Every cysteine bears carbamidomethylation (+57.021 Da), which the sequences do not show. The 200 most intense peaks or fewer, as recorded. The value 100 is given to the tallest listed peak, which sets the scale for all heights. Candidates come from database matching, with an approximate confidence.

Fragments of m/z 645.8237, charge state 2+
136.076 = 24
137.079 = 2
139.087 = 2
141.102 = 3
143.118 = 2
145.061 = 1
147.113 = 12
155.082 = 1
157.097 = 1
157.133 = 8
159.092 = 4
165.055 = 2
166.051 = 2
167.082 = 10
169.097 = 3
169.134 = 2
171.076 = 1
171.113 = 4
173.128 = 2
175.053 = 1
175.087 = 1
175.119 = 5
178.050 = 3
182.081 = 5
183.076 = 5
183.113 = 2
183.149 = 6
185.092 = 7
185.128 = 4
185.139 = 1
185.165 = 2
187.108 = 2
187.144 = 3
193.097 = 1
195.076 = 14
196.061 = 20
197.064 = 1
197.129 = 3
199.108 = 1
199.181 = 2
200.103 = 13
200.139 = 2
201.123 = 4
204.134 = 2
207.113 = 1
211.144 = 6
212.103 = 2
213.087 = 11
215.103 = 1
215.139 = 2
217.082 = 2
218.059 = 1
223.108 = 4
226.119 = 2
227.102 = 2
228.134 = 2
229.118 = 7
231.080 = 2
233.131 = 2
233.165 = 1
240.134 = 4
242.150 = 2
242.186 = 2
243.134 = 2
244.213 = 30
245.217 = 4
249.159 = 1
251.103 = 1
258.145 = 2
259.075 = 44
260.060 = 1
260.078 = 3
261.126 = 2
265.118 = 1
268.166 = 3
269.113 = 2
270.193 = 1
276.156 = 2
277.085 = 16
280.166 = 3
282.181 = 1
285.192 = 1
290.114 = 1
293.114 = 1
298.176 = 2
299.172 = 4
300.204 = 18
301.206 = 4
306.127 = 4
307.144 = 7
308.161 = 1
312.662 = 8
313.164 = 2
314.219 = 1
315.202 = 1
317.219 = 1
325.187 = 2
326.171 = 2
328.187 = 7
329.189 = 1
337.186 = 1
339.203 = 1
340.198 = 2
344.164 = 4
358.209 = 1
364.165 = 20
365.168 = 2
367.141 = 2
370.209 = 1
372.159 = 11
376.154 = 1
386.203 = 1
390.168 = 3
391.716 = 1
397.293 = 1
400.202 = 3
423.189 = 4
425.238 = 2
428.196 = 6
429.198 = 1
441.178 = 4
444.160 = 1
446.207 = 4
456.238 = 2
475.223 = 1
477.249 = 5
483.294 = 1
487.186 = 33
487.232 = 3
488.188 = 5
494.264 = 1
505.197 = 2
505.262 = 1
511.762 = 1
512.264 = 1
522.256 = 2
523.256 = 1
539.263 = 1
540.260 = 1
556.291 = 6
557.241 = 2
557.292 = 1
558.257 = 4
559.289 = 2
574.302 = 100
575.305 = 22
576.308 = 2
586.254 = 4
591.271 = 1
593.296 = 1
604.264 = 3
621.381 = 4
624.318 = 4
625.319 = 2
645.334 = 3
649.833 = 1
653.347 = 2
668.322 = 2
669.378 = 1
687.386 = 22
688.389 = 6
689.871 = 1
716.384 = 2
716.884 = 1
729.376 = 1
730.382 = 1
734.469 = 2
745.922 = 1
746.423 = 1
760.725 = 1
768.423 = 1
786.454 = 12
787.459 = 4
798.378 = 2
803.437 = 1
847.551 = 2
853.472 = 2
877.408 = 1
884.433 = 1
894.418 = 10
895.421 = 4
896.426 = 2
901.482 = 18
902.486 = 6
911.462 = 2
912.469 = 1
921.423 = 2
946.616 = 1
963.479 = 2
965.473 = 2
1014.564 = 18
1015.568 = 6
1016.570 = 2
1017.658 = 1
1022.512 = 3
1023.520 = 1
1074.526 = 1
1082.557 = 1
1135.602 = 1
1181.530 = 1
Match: EM(+15.99)LDVIPLGCK (confidence 99%)
Modifications: oxidation on M2
Monoisotopic mass: 1289.6359 Da
Mass error: -2.4 ppm
Explained intensity: 52%
Bond coverage: 9 of 10
Source protein: Actin-related protein 2/3 complex subunit 5 (EHI_103440, B1N2Q5)
Position in protein: 37-47
Species: Entamoeba histolytica
Residues whose order the peaks leave open: E1-M2
Matched peaks: 147.11 y1, 307.14 y2, 364.17 y3, 477.25 y4, 574.30 y5, 687.39 y6, 786.45 y7, 901.48 y8, 1014.56 y9, 277.09 b2, 390.17 b3, 505.20 b4, 604.26 b5, 290.11 y2-NH3, 213.09 b2-CH4SO, 259.08 b2-H2O, 326.17 b3-CH4SO, 372.16 b3-H2O, 487.19 b4-H2O, 586.25 b5-H2O, 653.35 b6-CH4SO, 143.12 int LG-CO, 171.11 int LG, 183.15 int IP-CO, 187.11 int DV-CO, 201.12 int LD-CO, 211.14 int IP, 215.10 int DV, 218.06 int GC, 229.12 int LD, 233.13 int M(+15.99)L-CO, 261.13 int M(+15.99)L, 268.17 int PLG, 328.19 int LDV, 376.15 int M(+15.99)LD, 425.24 int DVIP, 428.20 int PLGC, 475.22 int M(+15.99)LDV, 260.08 b2-H2O isotope, 329.19 int LDV isotope, 365.17 y3 isotope, 429.20 int PLGC isotope, 488.19 b4-H2O isotope, 575.31 y5 isotope, 576.31 y5 2nd isotope, 688.39 y6 isotope, 787.46 y7 isotope, 902.49 y8 isotope, 1015.57 y9 isotope, 1016.57 y9 2nd isotope

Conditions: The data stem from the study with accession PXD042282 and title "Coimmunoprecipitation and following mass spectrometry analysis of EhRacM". The sample material stems from Entamoeba histolytica HM-1:IMSS. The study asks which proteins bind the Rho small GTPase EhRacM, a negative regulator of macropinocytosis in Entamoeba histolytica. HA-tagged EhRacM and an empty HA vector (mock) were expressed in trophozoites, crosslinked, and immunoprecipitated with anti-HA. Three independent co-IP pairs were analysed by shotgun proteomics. DSP crosslinking, anti-HA agarose immunoprecipitation, HA-peptide elution; SP3 cleanup, reduction/alkylation, on-bead trypsin digestion; nanoLC C18 reverse-phase, Orbitrap Fusion Lumos DDA with HCD; Mascot/Scaffold search. Recorded for this sample: strain: HM-1:IMSS; material: trophozoites; genotype: HA-EhRacM overexpression; treatment: DSP crosslinking; medium: BIS medium; extract: anti-HA co-immunoprecipitation eluate. Enzyme used for proteolysis: trypsin. Mass spectrometer: Orbitrap Fusion Lumos.